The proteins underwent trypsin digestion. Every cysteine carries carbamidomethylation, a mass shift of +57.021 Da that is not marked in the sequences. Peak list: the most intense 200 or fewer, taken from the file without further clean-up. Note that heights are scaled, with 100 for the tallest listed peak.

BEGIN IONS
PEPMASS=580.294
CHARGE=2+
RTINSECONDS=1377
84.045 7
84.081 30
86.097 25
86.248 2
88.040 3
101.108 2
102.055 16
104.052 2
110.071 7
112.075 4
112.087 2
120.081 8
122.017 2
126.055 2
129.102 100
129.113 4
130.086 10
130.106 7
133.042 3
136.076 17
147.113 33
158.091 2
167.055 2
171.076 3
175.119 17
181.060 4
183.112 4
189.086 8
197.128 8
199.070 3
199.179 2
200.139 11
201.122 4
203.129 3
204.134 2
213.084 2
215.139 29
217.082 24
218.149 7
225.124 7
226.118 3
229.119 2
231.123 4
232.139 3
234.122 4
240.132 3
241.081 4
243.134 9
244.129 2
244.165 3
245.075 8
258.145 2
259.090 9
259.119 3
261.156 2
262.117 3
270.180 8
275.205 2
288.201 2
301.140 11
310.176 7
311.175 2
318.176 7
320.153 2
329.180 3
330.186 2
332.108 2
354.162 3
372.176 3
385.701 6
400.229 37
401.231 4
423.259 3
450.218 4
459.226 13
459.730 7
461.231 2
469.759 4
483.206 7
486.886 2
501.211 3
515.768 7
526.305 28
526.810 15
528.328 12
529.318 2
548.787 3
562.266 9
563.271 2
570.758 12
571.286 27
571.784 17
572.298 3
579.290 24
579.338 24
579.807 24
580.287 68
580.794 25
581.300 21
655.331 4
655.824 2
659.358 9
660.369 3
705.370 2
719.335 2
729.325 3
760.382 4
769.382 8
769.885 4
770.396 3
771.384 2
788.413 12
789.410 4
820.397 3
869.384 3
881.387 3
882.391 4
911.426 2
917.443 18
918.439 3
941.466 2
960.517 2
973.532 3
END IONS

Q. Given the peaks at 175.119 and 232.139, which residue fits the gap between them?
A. A difference of 57.020 is observed; it matches glycine (G), residue mass 57.021.

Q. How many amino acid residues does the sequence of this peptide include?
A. Residues: 10.

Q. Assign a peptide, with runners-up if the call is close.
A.
1. EIEEMKPAGR, probability 0.99

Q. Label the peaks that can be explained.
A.
- 175.119: y_1
- 232.139: y_2
- 400.229: y_4
- 528.328: y_5
- 659.358: y_6
- 788.413: y_7
- 917.443: y_8
- 459.226: y_8 2+
- 515.768: y_9 2+
- 243.134: b_2
- 372.176: b_3
- 501.211: b_4
- 158.091: y_1-NH3
- 771.384: y_7-NH3
- 385.701: y_7-H2O 2+
- 450.218: y_8-H2O 2+
- 225.124: b_2-H2O
- 354.162: b_3-H2O
- 483.206: b_4-H2O
- 911.426: b_8-NH3
- 102.055: a_1
- 215.139: a_2
- 571.286: p-H2O 2+
- 580.287: p 2+
- 226.118: int PAG
- 84.045: imm E-H2O
- 84.081: imm K-NH3
- 86.097: imm L/I
- 101.108: imm K
- 104.052: imm M
- 112.087: imm R-NH3
- 129.113: imm R
- 401.231: y_4 M+1
- 459.730: y_8 2+ M+1
- 571.784: p-H2O 2+ M+1
- 789.410: y_7 M+1
- 918.439: y_8 M+1